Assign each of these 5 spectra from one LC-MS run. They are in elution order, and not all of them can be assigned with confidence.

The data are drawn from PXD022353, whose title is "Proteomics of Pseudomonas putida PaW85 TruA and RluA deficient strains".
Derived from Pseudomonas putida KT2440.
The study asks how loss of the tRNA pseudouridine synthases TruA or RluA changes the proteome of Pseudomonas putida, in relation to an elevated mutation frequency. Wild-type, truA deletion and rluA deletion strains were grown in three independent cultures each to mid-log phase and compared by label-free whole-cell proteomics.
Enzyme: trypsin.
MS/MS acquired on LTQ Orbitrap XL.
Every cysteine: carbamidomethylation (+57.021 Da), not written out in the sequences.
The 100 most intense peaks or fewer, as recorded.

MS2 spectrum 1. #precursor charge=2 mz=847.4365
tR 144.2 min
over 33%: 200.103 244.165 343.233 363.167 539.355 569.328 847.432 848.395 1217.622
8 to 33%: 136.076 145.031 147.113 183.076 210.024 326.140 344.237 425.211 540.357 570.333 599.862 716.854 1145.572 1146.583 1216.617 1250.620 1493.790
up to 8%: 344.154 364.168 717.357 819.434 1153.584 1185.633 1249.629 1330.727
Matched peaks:
136.076  Imm-Y
147.113  y(1)
183.076  b(2)-NH3
200.103  b(2)
343.233  y(3)
344.237  y(3) iso1
363.167  b(3)
364.168  b(3) iso1
539.355  y(5)
540.357  y(5) iso1
1145.572  y(10)
1146.583  y(10) iso1
1216.617  y(11)
1217.622  y(11) iso1
Shortlist:
  AQYLADNDYVPVPVK as its M+2 isotope, 98%
Intensity explained: 51%

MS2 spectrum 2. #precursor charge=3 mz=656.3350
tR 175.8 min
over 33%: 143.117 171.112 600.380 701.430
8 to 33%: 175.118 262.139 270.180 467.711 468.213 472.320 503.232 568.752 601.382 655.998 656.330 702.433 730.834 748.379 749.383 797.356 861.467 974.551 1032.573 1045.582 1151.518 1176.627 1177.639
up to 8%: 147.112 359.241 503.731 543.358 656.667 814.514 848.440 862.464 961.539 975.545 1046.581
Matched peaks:
147.112  y(1)
262.139  y(2)
467.711  b(9) 2+
468.213  b(9) 2+ iso1
503.232  b(10) 2+
503.731  b(10) 2+ iso1
568.752  b(11) 2+
655.998  prec 3+
656.330  prec 3+ iso1
656.667  prec 3+ iso2
730.834  b(14)-H2O 2+
797.356  b(8)
961.539  y(8)
1032.573  y(9)
Shortlist:
  ATDHIAGMHAMIQTLIDK as its M+1 isotope, 90%
Intensity explained: 25%

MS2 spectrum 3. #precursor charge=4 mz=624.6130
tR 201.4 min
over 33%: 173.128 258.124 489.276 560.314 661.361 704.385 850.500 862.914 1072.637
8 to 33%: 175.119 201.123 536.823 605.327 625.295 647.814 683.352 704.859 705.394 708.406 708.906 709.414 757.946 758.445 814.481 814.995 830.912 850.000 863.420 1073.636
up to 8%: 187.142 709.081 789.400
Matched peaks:
258.124  b(2)
536.823  y(10) 2+
683.352  b(6)
708.406  y(13) 2+
708.906  y(13) 2+ iso1
757.946  y(14) 2+
758.445  y(14) 2+ iso1
814.481  y(15) 2+
850.000  y(16) 2+
850.500  y(16) 2+ iso1
1072.637  y(10)
1073.636  y(10) iso1
Shortlist:
  WAIPSQIALVTEIPKTSVGKLDK as its M+1 isotope, 75%
  WAIPSQIAIVTEIPKTSVGKLDK as its M+1 isotope, 15%
The I/L forms fit the peaks equally well.

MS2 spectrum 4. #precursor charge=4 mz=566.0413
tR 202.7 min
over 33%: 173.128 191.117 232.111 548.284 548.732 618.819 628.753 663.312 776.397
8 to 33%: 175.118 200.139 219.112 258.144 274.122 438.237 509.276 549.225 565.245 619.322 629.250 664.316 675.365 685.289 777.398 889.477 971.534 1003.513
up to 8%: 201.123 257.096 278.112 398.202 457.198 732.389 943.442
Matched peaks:
191.117  a(2)
219.112  b(2)
258.144  y(2)-NH3
438.237  y(3)
509.276  y(4)
618.819  y(11) 2+
619.322  y(11) 2+ iso1
675.365  y(12) 2+
732.389  y(13) 2+
971.534  y(8)
Shortlist:
  AFSLSGAYNIGAHTFTLAYQK as its M+1 isotope, 90%
Intensity explained: 23%

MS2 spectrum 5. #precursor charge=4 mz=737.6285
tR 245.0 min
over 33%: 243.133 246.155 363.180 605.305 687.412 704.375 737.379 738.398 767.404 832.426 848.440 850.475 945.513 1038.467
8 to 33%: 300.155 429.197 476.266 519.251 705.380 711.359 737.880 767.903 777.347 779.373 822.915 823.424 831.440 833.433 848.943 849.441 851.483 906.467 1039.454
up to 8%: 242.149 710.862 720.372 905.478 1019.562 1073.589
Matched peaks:
242.149  int(LQ)
243.133  int(EL)
300.155  b(3)
363.180  y(3)
429.197  b(4)
476.266  y(4)
605.305  y(5)
704.375  y(6)
705.380  y(6) iso1
737.379  prec 4+
832.426  y(7)
833.433  y(7) iso1
945.513  y(8)
1073.589  y(9)
Shortlist:
  GELEITDLNNLYLQQEQLQVEIMGR as its M+1 isotope, 85%
Intensity explained: 49%